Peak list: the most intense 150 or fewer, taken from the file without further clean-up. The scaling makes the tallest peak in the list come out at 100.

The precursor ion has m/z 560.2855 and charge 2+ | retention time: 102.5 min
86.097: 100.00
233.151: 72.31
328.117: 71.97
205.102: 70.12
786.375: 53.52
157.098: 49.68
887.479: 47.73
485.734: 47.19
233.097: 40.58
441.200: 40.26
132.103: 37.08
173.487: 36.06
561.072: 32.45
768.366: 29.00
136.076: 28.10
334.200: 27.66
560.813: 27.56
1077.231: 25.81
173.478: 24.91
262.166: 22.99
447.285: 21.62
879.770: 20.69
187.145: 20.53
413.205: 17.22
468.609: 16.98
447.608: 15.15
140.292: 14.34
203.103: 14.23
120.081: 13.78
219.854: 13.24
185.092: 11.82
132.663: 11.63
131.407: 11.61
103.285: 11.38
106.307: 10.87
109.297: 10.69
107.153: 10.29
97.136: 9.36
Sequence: TMPDDLLTTL
Estimated probability: 0.99
Modified residues: none; Chemical formula: C48H82N10O18S; Share of listed intensity explained: 56%; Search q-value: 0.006; Neutral mass: 1118.556 Da; Order taken from the database: T1-M2, P3-L6
Annotation: 132.103 (y1), 233.151 (y2), 334.200 (y3), 447.285 (y4), 887.479 (y8), 233.097 (b2), 786.375 (b7), 768.366 (b7-18), 205.102 (a2), 185.092 (TT-18 internal), 203.103 (TT internal), 328.117 (PDD internal), 441.200 (PDDL internal), 86.097 (immonium L/I)

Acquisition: The origin of the sample is Homo sapiens. Sample details: run type: fraction series; strain: SK-N-MC expressing HLA-A*02:01; material: cells; health: Ewing sarcoma; treatment: untreated; extract: HLA class I peptides (bb7.2 immunoprecipitation); fraction: 3. Which protease was used? None; the peptides were measured undigested. These spectra were measured on Orbitrap Fusion.